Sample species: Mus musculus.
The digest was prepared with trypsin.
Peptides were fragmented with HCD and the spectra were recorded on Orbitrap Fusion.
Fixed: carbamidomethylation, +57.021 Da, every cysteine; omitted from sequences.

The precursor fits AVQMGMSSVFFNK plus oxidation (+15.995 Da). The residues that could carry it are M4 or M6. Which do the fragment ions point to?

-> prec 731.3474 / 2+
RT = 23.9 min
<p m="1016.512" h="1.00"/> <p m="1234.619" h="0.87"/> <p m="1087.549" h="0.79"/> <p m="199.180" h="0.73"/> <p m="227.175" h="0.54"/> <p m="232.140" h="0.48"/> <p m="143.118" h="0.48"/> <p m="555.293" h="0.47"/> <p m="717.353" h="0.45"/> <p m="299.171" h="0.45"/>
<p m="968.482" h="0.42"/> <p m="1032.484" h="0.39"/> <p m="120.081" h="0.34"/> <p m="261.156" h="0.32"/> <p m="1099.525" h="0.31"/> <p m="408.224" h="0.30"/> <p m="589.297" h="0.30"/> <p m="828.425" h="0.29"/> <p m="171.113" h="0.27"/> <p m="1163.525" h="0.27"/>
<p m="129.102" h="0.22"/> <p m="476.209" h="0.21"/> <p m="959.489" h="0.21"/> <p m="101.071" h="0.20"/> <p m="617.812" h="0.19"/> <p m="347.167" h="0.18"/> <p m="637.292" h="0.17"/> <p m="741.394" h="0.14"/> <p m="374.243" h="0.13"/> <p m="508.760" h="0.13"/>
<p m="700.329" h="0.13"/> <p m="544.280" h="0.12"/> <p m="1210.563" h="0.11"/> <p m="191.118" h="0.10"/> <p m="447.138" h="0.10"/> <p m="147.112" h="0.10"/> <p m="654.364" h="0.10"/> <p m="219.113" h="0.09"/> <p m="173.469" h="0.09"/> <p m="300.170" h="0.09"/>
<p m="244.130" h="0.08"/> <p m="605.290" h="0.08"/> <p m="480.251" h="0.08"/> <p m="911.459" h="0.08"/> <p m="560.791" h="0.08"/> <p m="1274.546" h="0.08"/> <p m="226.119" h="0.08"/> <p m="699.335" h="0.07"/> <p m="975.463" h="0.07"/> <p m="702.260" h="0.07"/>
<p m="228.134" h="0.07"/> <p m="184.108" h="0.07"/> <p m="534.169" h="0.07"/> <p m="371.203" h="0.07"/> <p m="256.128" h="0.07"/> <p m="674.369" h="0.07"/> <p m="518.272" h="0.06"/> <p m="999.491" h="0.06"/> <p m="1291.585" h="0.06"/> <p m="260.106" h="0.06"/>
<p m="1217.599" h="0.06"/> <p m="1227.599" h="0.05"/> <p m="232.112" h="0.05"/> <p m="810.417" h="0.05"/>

With the modification at M6, the peptide reads AVQMGM(ox)SSVFFNK. On the basis of y8 at 975.463 and y9 at 1032.484, the site that fits is M6, not M4.

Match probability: 0.99
What each peak is:
101.071	immonium Q
120.081	immonium F
129.102	y1-H2O
143.118	a2
147.112	y1
171.113	b2
244.130	y2-NH3
261.156	y2
299.171	b3
371.203	y6²⁺
408.224	y3
555.293	y4
637.292	y11-H2O²⁺
654.364	y5
741.394	y6
810.417	y7-H2O
828.425	y7
911.459	y8-CH4SO
968.482	y9-CH4SO
975.463	y8
1032.484	y9
1099.525	y10-CH4SO
1163.525	y10
1274.546	y11-NH3
1291.585	y11